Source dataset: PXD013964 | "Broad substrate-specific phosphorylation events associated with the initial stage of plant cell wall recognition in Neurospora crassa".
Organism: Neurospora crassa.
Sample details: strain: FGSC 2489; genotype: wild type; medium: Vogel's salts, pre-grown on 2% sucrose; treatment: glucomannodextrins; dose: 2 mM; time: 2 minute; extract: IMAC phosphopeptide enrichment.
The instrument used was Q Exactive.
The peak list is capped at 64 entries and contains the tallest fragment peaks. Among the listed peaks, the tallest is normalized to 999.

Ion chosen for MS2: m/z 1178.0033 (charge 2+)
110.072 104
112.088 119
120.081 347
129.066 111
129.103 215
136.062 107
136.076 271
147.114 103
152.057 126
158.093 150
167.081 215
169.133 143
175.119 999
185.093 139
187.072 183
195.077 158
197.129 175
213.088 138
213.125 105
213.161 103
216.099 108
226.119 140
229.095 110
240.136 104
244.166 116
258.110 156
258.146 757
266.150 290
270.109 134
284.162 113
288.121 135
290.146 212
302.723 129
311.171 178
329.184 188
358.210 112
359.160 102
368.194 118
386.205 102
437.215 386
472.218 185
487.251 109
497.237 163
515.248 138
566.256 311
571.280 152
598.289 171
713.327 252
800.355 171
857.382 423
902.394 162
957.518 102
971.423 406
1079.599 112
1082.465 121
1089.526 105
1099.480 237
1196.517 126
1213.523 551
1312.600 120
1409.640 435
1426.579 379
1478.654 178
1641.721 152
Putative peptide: SGLAGETYS(+79.97)PVNQNGSFEFDR
Confidence in the match: confident, 99%
PTMs: phosphorylation on S9
Calculated monoisotopic mass: 2353.9852 Da
Matched intensity: 71%
Bonds covered: 16 of 20
Peak annotations:
- 175.119: y1
- 290.146: y2
- 437.215: y3
- 566.256: y4
- 713.327: y5
- 800.355: y6
- 857.382: y7
- 971.423: y8
- 1099.480: y9
- 1213.523: y10
- 1312.600: y11
- 1409.640: y12
- 258.146: b3
- 329.184: b4
- 386.205: b5
- 515.248: b6
- 158.093: y1-NH3
- 1082.465: y9-NH3
- 1196.517: y10-NH3
- 1478.654: y13-H3PO4
- 1641.721: y14-H3PO4
- 240.136: b3-H2O
- 311.171: b4-H2O
- 368.194: b5-H2O
- 497.237: b6-H2O
- 598.289: b7-H2O
- 358.210: a5
- 487.251: a6
- 129.066: internal-AG
- 169.133: internal-PV-CO
- 187.072: internal-GE
- 197.129: internal-PV
- 258.110: internal-AGE
- 270.109: internal-GET-H2O
- 288.121: internal-GET
- 359.160: internal-AGET
- 112.088: imm(R-NH3)
- 120.081: imm(F)
- 136.076: imm(Y)